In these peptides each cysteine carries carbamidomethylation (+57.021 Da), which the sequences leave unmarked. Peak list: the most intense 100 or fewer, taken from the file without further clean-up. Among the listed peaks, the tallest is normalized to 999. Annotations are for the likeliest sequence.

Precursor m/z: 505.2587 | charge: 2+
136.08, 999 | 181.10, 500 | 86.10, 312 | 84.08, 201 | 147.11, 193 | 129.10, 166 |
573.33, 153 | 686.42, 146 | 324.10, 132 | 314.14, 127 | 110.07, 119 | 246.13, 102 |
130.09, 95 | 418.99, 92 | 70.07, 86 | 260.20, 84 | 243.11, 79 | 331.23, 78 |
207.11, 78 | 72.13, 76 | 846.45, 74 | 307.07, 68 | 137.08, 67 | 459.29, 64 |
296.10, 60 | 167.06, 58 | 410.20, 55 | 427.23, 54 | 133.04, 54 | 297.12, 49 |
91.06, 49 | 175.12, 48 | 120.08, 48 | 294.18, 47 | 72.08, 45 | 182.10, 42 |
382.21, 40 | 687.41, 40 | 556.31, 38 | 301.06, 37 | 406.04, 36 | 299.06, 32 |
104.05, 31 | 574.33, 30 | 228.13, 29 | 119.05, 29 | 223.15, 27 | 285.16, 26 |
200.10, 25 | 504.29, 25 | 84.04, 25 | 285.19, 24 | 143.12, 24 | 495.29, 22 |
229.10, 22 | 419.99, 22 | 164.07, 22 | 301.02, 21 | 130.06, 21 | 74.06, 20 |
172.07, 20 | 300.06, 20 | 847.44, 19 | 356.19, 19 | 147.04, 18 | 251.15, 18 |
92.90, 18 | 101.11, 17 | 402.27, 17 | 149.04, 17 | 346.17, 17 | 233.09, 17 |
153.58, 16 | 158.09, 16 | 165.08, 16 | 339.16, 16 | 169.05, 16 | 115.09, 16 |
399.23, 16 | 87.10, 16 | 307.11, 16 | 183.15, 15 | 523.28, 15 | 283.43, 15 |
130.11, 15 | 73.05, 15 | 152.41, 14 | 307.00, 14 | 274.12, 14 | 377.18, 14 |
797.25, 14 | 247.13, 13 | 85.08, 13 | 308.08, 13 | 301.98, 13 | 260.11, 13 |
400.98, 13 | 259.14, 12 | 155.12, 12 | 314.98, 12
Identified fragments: 84.08 -> immonium K-NH3; 85.08 -> immonium K-NH3+i; 86.10 -> immonium L/I; 87.10 -> immonium L/I+i; 101.11 -> immonium K; 129.10 -> y1-H2O; 130.09 -> y1-NH3; 130.11 -> y1-H2O+i; 133.04 -> immonium C(cam); 136.08 -> immonium Y; 137.08 -> immonium Y+i; 147.11 -> y1; 172.07 -> int NG; 200.10 -> int GAA; 228.13 -> int IN; 243.11 -> int NGA; 246.13 -> int CI-CO; 247.13 -> int CI-CO+i; 260.20 -> y2; 274.12 -> int CI; 285.16 -> int ING; 296.10 -> a2; 314.14 -> int NGAA; 324.10 -> b2; 331.23 -> y3; 356.19 -> int INGA; 402.27 -> y4; 459.29 -> y5; 556.31 -> y6-NH3; 573.33 -> y6; 574.33 -> y6+i; 686.42 -> y7; 846.45 -> y8; 847.44 -> y8+i
Leading candidate: YCINGAALK
Probability: 99%
Modified residues: only the fixed ones | Precursor error: -3.4 ppm | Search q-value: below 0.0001 | Species: Nitrospira moscoviensis | Residues the ladder does not order: none

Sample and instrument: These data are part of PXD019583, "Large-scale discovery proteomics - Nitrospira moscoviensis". Sample: Nitrospira moscoviensis. The digest was prepared with trypsin. MS instrument: Q Exactive.